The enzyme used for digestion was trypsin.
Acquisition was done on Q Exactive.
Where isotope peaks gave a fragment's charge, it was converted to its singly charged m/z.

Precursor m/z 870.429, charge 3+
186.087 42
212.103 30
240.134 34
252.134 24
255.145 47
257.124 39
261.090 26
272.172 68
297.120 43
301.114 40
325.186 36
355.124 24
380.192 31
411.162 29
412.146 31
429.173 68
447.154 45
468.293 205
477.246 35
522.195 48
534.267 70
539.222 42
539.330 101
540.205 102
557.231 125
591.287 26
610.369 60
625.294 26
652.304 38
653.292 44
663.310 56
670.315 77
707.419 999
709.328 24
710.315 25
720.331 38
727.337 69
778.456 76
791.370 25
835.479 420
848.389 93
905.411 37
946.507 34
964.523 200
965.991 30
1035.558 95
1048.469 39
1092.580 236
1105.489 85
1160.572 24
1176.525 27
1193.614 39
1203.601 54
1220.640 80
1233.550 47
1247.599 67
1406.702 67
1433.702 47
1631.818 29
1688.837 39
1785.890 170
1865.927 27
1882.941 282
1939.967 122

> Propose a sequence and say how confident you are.
DGQQGAIGPPGPQGEQGAEGAPAAPVPR [secure]

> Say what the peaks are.
707.419 -> y7; 835.479 -> y9; 1882.941 -> y20; 1092.580 -> y12; 468.293 -> y4; 964.523 -> y10; 1785.890 -> y19; 557.231 -> b6; 1939.967 -> y21; 540.205 -> b6-17; 539.330 -> y5; 1035.558 -> y11; 1220.640 -> y13; 670.315 -> b7; 778.456 -> y8; 534.267 -> internal-PPGPQG; 727.337 -> b8; 429.173 -> b4; 272.172 -> y2; 1406.702 -> y15; 610.369 -> y6; 1203.601 -> y13-17; 255.145 -> y2-17; 653.292 -> b7-17; 539.222 -> b6-18; 186.087 -> internal-GQ; 301.114 -> b3; 257.124 -> internal-QQ; 1688.837 -> y18; 652.304 -> b7-18; 477.246 -> internal-PPGPQ; 240.134 -> internal-APA; 946.507 -> y10-18; 412.146 -> b4-17; 380.192 -> internal-PGPQ; 1631.818 -> y17; 411.162 -> b4-18; 1865.927 -> y20-17; 710.315 -> b8-17; 709.328 -> b8-18; 252.134 -> internal-GPP

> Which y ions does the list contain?
y2, y4, y5, y6, y7, y8, y9, y10, y11, y12, y13, y15, y17, y18, y19, y20 and y21.

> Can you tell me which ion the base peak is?
The m/z 707.419 peak is y7, meaning the last 7 residues (PAAPVPR), charge 1+.

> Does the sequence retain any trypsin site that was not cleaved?
None present.